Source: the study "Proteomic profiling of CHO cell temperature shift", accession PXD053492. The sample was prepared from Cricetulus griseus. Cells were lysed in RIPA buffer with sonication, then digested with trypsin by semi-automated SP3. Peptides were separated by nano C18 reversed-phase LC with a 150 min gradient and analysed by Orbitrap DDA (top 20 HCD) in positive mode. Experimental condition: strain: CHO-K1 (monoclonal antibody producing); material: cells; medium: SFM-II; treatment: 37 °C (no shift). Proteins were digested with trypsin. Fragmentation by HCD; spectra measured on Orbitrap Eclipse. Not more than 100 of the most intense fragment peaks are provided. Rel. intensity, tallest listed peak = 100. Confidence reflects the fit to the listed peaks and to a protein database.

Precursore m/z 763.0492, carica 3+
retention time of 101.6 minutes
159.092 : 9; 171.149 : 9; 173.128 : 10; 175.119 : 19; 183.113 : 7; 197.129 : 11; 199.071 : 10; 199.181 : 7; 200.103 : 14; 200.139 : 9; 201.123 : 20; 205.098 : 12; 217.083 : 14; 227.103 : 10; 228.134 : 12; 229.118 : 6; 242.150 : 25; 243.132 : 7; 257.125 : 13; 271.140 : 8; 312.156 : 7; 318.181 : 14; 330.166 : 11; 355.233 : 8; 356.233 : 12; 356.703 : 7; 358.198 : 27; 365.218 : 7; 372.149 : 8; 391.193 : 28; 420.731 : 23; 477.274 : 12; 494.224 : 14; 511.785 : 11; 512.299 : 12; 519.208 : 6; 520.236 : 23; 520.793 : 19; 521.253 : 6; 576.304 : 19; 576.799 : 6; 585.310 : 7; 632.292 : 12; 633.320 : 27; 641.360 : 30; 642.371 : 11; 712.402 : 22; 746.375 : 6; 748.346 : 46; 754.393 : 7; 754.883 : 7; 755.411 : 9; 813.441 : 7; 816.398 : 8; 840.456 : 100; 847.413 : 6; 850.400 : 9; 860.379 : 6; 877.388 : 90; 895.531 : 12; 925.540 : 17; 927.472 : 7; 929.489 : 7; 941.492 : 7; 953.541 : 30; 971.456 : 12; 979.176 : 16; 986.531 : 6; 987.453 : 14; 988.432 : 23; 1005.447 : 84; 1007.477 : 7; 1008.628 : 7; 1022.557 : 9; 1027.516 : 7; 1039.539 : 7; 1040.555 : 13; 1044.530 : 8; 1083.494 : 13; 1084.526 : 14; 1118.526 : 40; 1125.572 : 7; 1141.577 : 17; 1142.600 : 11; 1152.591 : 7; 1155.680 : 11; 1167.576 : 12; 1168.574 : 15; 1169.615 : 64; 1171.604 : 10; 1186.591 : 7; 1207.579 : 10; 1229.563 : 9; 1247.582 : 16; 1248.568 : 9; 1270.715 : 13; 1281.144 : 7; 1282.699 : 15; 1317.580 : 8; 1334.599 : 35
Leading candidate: IRELEAQISELQEDLESER
Certainty: very high
Modified residues: none
Molecular formula: C95H159N27O38
Calculated mass: 2286.1339 Da
Intensity explained: 62%
Measured neutral mass: 2286.126 Da
Annotated peaks: y1 175.119, y3 391.193, y4 520.236, y5 633.320, y6 748.346, y7 877.388, y8 1005.447, y9 1118.526, y10 1247.582, y11 1334.599, b5 641.360, b6 712.402, b6++ 356.703, b7 840.456, b7++ 420.731, b8 953.541, b8++ 477.274, b9++ 520.793, b10 1169.615, b10++ 585.310, b11 1282.699, y8-H2O++ 494.224, y10-H2O 1229.563, y11-NH3 1317.580, b9-H2O 1022.557, b9-H2O++ 511.785, b10-NH3 1152.591, b10-H2O++ 576.304, b10-NH3++ 576.799, a8 925.540, internal IS-CO 173.128, internal IS-H2O 183.113, internal SE-H2O 199.071, internal AQ 200.103, internal IS 201.123, internal SE 217.083, internal DL 229.118, internal QI 242.150, internal EL 243.132, internal ISE-H2O 312.156, internal ISE 330.166